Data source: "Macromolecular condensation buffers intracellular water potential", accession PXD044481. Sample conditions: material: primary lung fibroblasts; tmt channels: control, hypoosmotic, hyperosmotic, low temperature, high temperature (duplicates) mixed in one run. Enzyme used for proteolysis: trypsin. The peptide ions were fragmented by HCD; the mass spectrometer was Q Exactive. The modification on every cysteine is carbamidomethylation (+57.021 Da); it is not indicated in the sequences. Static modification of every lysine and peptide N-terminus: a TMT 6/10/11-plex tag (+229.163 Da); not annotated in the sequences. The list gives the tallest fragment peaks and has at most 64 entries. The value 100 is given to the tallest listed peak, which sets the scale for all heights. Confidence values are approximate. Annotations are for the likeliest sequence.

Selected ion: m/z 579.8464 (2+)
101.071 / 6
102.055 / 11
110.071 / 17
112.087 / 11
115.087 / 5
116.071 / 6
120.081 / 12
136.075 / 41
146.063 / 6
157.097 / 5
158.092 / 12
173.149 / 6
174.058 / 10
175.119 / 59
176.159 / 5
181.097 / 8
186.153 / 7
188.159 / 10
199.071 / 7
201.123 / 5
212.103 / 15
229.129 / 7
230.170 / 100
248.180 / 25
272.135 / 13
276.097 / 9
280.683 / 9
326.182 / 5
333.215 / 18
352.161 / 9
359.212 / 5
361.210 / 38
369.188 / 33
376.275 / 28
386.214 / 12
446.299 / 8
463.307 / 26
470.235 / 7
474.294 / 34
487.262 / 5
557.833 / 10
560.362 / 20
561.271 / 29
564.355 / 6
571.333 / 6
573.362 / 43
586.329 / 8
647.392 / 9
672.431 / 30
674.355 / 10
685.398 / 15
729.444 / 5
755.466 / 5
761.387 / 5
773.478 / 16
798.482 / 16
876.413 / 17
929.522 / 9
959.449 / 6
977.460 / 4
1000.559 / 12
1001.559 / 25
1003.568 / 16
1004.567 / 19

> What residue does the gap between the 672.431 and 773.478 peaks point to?
Subtraction gives 101.047, which matches the residue mass of threonine (T) (101.048).

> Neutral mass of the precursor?
The calculation (m/z − 1.00728) × 2 returns 1157.678 Da.

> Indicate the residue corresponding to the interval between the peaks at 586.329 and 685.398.
A difference of 99.069 is observed; it matches valine (V), residue mass 99.068.

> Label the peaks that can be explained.
175.12: y(1)
386.21: y(3)
487.26: y(4)
586.33: y(5)
685.40: y(6)
798.48: y(7)
361.21: b(1)
474.29: b(2)
573.36: b(3)
672.43: b(4)
773.48: b(5)
158.09: y(1)-NH3
272.14: y(2)-NH3
369.19: y(3)-NH3
470.24: y(4)-NH3
755.47: b(5)-H2O
333.22: a(1)
446.30: a(2)
571.33: parent-NH3^2
112.09: imm(R-NH3)
230.17: tag ion

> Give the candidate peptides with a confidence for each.
MIVVTPNR
P(correct): 99%
Alternative assignments: none
Further peaks fit a co-eluting peptide: ESDLSDTLSPSK (3+, m/z 579.65): y(1) 376.28, y(2) 463.31, y(3) 560.36, b(3) 561.27, y(4) 647.39, b(4) 674.36, b(5) 761.39, b(6) 876.41, b(7) 977.46